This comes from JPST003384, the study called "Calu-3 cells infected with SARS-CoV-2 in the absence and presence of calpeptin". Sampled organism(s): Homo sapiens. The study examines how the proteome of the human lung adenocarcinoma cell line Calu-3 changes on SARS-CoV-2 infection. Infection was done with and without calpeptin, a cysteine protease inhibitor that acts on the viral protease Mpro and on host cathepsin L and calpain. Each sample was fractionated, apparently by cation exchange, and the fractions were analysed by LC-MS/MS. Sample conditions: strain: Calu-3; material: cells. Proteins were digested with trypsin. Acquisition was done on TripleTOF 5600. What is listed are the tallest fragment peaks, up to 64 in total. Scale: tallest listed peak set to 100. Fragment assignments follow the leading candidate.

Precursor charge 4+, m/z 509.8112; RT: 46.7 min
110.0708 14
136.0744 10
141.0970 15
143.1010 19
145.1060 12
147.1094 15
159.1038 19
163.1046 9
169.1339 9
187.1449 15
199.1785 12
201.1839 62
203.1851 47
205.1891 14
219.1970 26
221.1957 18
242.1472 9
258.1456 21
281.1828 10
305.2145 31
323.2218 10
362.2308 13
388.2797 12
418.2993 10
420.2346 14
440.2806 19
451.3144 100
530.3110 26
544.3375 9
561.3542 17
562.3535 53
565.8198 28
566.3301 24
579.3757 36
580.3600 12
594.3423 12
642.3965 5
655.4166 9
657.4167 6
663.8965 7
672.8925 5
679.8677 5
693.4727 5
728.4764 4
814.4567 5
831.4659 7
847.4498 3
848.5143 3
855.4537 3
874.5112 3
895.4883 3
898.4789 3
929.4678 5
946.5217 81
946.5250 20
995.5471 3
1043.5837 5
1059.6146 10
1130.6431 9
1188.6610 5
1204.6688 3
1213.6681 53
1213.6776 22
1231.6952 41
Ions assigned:
* 305.2145 = whole tag
* 451.3144 = y1
* 530.3110 = b6^2+
* 562.3535 = y2-NH3
* 565.8198 = b7^2+
* 579.3757 = y2
* 663.8965 = b9-H2O^2+
* 672.8925 = b9^2+
* 946.5250 = b5
* 1059.6146 = b6
* 1130.6431 = b7
* 1213.6776 = b8-H2O
* 1231.6952 = b8
Best candidate: [iTRAQ8plex]-QRLEDLATLIQK[iTRAQ8plex]
ID confidence: confident
PTMs: an iTRAQ 8-plex tag on the N-terminus and an iTRAQ 8-plex tag on K12 | Molecular formula: C76[13C]14H158N24[15N]2O26 | Calculated monoisotopic mass: 2035.2251 Da | Precursor error: -4.6 ppm | Explained intensity: 35% | Cleavages seen: 7 of 11 | Taxon: Homo sapiens | Residues whose order the peaks leave open: Q1-D5